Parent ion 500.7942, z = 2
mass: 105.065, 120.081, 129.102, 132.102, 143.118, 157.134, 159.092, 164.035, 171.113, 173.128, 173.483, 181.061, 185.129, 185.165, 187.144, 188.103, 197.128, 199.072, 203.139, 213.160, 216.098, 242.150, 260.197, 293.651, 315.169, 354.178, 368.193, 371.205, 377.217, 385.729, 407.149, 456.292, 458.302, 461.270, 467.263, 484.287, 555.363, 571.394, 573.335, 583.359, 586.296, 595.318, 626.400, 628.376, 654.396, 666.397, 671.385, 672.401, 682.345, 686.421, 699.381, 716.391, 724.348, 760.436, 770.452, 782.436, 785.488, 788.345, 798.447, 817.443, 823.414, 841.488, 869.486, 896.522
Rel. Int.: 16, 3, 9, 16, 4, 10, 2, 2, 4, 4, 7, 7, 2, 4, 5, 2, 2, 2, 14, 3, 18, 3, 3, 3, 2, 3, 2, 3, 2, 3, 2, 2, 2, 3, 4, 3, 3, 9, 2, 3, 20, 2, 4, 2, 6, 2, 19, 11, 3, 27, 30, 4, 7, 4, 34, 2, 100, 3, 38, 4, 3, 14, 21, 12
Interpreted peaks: 132.102 y1 | 143.118 internal VA-CO | 171.113 internal VA | 185.129 y2-H2O | 185.165 internal LV-CO | 188.103 a2 | 199.072 b2-NH3 | 203.139 y2 | 213.160 internal LV | 216.098 b2 | 293.651 b5++ | 315.169 b3 | 371.205 internal VDR | 484.287 internal VDRL | 571.394 y5 | 586.296 b5 | 671.385 a6 | 686.421 y6 | 699.381 b6 | 770.452 a7 | 785.488 y7 | 798.447 b7 | 841.488 a8 | 869.486 b8 | 896.522 y8-NH3
First choice: SQVDRLVAL [0.99]
Molecular formula: C43H77N13O14
Calculated monoisotopic mass: 999.5713 Da
Precursor error: +2.5 ppm
Share of listed intensity explained: 72%
Bonds covered: 7 of 8
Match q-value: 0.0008
Source protein: Isochorismatase domain-containing protein 2 (ISOC2, Q96AB3)
Protein's organism: Homo sapiens

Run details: Origin (species): Homo sapiens. Sample details: run type: fraction series; strain: SK-N-MC expressing HLA-A*02:01; material: cells; health: Ewing sarcoma; treatment: untreated; extract: HLA class I peptides (bb7.2 immunoprecipitation); fraction: 1. There was no protease digestion in this experiment. The mass spectrometer used for acquisition was Orbitrap Fusion.